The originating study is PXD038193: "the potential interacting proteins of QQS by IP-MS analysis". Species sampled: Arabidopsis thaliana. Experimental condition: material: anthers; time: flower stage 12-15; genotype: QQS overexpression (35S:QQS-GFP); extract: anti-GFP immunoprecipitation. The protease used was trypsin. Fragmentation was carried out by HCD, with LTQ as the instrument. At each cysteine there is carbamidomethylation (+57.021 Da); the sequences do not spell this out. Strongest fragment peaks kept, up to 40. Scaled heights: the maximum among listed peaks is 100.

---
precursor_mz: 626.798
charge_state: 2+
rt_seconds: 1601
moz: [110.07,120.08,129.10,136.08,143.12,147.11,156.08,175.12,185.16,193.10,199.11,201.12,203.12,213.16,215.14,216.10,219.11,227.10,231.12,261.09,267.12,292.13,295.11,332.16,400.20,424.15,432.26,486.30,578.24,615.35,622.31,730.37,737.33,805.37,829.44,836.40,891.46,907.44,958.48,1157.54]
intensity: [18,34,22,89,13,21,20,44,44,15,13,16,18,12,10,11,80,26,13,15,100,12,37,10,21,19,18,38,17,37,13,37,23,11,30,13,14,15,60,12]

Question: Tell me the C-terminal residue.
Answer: R, that is, arginine.

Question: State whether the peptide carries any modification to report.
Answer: Negative.

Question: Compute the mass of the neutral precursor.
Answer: (m/z − 1.00728) × 2 = 1251.581 Da.

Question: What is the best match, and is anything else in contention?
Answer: YMEVDEPTLR - 99%

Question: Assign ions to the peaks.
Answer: 267.12: a2, 136.08: imm. Y, 958.48: y8, 175.12: y1, 486.30: y4, 730.37: y6, 295.11: b2, 615.35: y5, 829.44: y7, 227.10: internal EP, 424.15: b3, 261.09: internal ME, 199.11: internal PT, 215.14: internal TL

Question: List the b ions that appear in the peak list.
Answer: b2 and b3.

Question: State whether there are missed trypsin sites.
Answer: Zero.

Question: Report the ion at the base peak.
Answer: The peak at m/z 267.12 belongs to a2, i.e. the first 2 residues (YM), charge 1+, minus CO.

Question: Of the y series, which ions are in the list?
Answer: y1, y4, y5, y6, y7 and y8.